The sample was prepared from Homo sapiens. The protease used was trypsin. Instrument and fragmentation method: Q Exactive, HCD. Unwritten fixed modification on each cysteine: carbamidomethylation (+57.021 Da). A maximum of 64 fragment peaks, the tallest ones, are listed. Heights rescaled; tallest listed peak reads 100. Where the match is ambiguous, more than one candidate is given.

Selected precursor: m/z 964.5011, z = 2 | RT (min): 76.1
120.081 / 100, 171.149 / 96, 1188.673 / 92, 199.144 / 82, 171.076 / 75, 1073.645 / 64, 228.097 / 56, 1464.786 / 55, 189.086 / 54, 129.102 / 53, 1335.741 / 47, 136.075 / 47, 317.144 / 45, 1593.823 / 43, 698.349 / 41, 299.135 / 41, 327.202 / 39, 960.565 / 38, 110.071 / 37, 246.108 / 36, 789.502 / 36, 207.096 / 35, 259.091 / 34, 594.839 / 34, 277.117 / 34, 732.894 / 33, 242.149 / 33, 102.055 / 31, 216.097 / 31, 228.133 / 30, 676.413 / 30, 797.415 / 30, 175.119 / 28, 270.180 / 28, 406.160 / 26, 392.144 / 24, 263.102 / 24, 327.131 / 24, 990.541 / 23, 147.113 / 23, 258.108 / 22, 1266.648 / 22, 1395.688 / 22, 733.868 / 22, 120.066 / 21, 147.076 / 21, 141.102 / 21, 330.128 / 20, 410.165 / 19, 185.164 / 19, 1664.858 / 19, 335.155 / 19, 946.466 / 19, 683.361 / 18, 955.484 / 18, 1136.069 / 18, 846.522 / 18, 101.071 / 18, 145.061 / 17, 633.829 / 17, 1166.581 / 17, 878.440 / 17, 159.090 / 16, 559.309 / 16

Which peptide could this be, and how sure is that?
VVAGVLHLGNIDFEEAGST - 90%

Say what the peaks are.
y(1) (120.066), y(2) (207.096), y(4) (335.155), b(2) (199.144), b(3) (270.180), b(4) (327.202), b(7) (676.413), b(8) (789.502), b(9) (846.522), b(10) (960.565), b(11) (1073.645), b(12) (1188.673), b(12)^2+ (594.839), b(13) (1335.741), b(14) (1464.786), b(14)^2+ (732.894), b(15) (1593.823), b(15)^2+ (797.415), b(16) (1664.858), y(1)-18 (102.055), y(2)-18 (189.086), y(3)-18 (246.108), y(4)-18 (317.144), a(2) (171.149), p-18^2+ (955.484), int(GS) (145.061), int(AGS) (216.097), int(NI) (228.133), int(EAG) (258.108), int(EE) (259.091), int(DF) (263.102), int(FE) (277.117), int(EEA) (330.128), int(DFE) (392.144), int(FEE) (406.160), H immonium (110.071), F immonium (120.081)

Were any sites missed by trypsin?
Missed cleavages: none.